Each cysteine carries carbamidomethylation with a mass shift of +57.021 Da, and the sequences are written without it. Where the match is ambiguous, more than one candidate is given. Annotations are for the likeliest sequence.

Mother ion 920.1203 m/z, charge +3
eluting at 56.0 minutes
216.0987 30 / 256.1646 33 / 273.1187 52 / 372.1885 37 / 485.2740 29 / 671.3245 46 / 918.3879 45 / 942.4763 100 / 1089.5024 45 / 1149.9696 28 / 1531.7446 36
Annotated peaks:
671.3245 → y7
942.4763 → y10 +GTL
1531.7446 → y17
485.2740 → b5
216.0987 → int. SQ
256.1646 → int. GVV
273.1187 → int. SQG
372.1885 → int. SQGV
Interpretation: ISQGVVVGDGSDIGGGSSIMGTLSGGGTHR (0.35) / ISQGVVVGDGSDIGGGASIM(+15.99)GTLSGGGTHR (0.25)
Observed mass: 2757.339 Da

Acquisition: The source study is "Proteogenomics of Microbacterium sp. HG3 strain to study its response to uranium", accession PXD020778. Organism(s): Microbacterium sp. The sample: strain: HG3. The digest was prepared with trypsin. Mass spectrometer used: Q Exactive HF.